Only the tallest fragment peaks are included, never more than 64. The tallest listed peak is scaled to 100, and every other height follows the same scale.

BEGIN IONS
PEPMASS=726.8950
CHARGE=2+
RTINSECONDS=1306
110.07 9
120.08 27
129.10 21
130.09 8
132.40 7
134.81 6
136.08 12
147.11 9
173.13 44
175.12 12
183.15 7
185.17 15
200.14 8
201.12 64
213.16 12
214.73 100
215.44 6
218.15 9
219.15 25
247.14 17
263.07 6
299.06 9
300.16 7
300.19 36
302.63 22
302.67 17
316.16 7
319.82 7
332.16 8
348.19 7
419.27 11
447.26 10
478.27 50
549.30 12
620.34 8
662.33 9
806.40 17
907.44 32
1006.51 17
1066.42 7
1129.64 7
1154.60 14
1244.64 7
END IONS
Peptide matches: {"SIVFVTGEAAPYAK": 0.99}
Organism: Brachypodium distachyon; Neutral mass: 1451.775 Da
Peak annotations:
147.11,y1+
218.15,y2+
478.27,y4+
549.30,y5+
620.34,y6+
806.40,y8+
907.44,y9+
1006.51,y10+
201.12,b2+
300.19,b3+
447.26,b4+
129.10,y1-H2O+
130.09,y1-NH3+
200.14,y2-H2O+
173.13,a2+
185.17,internal IV-CO
213.16,internal IV
219.15,internal VF-CO
247.14,internal VF
332.16,internal APY
348.19,internal FVT
120.08,imm. F
136.08,imm. Y

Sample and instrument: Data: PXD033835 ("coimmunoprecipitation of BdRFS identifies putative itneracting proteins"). The biological material was derived from Brachypodium distachyon. Experimental condition: material: leaf; health: healthy; extract: co-immunoprecipitation eluate, in-gel trypsin digest. Protein digestion was performed with trypsin. Instrument used: Q Exactive HF. Fragmentation used: HCD.